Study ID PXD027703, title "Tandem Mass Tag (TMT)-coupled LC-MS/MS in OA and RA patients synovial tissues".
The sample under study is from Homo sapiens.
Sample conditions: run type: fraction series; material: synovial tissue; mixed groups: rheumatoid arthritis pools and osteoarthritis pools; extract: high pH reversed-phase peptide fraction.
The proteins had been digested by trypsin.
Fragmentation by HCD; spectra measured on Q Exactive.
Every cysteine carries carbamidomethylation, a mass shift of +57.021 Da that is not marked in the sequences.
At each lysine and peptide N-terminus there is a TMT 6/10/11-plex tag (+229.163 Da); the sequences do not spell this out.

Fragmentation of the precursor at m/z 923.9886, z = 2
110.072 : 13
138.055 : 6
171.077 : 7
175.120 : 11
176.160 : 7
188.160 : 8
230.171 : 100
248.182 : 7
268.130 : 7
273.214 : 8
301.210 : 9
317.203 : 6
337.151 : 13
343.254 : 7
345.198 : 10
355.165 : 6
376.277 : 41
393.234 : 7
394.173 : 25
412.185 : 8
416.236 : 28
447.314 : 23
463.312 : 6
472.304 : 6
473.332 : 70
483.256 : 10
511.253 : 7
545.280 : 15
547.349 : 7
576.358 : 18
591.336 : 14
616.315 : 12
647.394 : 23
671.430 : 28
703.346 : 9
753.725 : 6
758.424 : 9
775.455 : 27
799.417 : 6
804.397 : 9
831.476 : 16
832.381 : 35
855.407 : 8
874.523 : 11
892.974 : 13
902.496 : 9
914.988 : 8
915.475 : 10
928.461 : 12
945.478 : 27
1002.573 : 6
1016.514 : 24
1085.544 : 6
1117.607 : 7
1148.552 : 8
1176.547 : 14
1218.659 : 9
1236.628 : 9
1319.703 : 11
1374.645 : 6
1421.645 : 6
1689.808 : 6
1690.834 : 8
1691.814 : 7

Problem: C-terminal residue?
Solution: Lysine [K].

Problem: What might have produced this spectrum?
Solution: ADEASELACPTPK [99%]

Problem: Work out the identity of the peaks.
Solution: y1+ 376.277 | y2+ 473.332 | y4+ 671.430 | y6+ 902.496 | b1+ 301.210 | b2+ 416.236 | b3+ 545.280 | b4+ 616.315 | b5+ 703.346 | b7+ 945.478 | b8+ 1016.514 | b9+ 1176.547 | b11+ 1374.645 | a1+ 273.214 | a9+ 1148.552 | precursor-H2O++ 914.988 | precursor-NH3++ 915.475 | cleaved tag 230.171

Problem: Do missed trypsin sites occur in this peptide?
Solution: None.

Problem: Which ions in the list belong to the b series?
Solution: b1, b2, b3, b4, b5, b7, b8, b9 and b11.